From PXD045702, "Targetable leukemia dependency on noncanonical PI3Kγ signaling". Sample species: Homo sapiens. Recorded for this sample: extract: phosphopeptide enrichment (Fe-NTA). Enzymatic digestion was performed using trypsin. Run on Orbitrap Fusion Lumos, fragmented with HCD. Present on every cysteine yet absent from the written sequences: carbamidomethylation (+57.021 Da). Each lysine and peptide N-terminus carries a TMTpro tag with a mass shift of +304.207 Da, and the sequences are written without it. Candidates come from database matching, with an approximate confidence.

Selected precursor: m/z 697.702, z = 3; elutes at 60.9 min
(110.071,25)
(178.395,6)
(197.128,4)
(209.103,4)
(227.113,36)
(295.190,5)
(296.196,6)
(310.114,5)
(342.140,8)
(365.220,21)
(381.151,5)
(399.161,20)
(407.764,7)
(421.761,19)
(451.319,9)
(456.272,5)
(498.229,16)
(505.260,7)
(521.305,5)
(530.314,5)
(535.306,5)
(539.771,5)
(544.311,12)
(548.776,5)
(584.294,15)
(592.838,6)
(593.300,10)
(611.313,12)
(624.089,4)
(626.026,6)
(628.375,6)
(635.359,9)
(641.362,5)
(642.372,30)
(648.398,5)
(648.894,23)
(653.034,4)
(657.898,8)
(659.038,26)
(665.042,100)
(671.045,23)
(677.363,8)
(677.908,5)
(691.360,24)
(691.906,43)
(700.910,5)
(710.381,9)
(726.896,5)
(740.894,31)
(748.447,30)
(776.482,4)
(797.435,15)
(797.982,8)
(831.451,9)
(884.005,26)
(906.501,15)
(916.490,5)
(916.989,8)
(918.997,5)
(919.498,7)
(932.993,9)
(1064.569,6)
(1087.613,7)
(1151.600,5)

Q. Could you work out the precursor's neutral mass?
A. Using (m/z − 1.00728) × 3, the mass is 2090.084 Da.

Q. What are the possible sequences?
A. {"QRAS[Phospho]LSSAPVVLVGDHA": "high, 99%"}

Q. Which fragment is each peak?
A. 665.042: precursor-98^3 | 691.906: b11-98^2 | 227.113: y2 | 740.894: b11^2 | 642.372: b10-98^2 | 748.447: b12-98^2 | 884.005: b15-98^2 | 110.071: Imm-H | 691.360: b10^2 | 365.220: b4-98^2 | 399.161: y4 | 421.761: b5-98^2 | 498.229: y5 | 584.294: b8-18^2 | 797.435: b12^2 | 906.501: y9 | 611.313: y6 | 544.311: b8-98^2 | 593.300: b8^2 | 710.381: y7 | 932.993: b15^2 | 797.982: b13-98^2 | 342.140: y3 | 1087.613: b8-98 | 505.260: b6-18^2 | 592.838: b9-98^2 | 1064.569: y11 | 296.196: PVV internal | 381.151: y4-18 | 1151.600: y12 | 310.114: GDH internal | 295.190: b2^2 | 548.776: b7-18^2 | 209.103: y2-18 | 197.128: PV internal

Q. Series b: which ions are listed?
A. b2, b8, b10, b11, b12 and b15.